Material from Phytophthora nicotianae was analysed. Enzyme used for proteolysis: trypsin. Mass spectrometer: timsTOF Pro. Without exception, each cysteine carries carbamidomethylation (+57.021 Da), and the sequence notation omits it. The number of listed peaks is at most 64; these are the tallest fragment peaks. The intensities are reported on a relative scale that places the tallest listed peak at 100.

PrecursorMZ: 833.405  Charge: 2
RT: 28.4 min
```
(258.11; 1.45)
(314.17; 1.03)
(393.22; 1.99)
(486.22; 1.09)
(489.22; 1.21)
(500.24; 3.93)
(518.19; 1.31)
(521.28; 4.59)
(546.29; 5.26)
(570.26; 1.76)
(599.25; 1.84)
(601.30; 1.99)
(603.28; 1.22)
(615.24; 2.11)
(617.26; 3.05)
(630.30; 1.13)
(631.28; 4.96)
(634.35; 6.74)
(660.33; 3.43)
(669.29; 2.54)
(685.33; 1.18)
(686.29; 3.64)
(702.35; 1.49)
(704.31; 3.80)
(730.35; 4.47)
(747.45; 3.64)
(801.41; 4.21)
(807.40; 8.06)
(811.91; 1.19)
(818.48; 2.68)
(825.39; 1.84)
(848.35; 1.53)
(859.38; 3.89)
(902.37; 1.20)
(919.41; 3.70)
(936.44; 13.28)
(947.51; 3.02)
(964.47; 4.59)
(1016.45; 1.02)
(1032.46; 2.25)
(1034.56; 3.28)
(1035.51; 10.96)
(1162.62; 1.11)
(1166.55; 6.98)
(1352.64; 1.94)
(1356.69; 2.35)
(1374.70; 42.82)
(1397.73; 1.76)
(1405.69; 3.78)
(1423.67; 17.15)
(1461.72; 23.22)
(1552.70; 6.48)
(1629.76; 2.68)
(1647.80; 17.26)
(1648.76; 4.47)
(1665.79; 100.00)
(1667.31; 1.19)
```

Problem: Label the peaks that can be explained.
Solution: 393.22 y(3) +VM(ox)K, 521.28 y(4) +Q, 634.35 y(5) +L, 747.45 y(6) +I, 818.48 y(7) +A, 947.51 y(8) +E, 1034.56 y(9) +S, 1162.62 y(10) +Q, 1374.70 y(12) +PD, 1461.72 y(13) +S, 848.35 b(8), 1032.46 b(10) +AI, 1356.69 y(12)-H2O, 1397.73 y(13)-CH4SO, 615.24 b(6)-NH3

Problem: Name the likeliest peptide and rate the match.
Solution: GFSPDQSEAILQVM(ox)K (fairly confident, 90%)

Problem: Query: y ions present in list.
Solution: y3, y4, y5, y6, y7, y8, y9, y10, y12 and y13.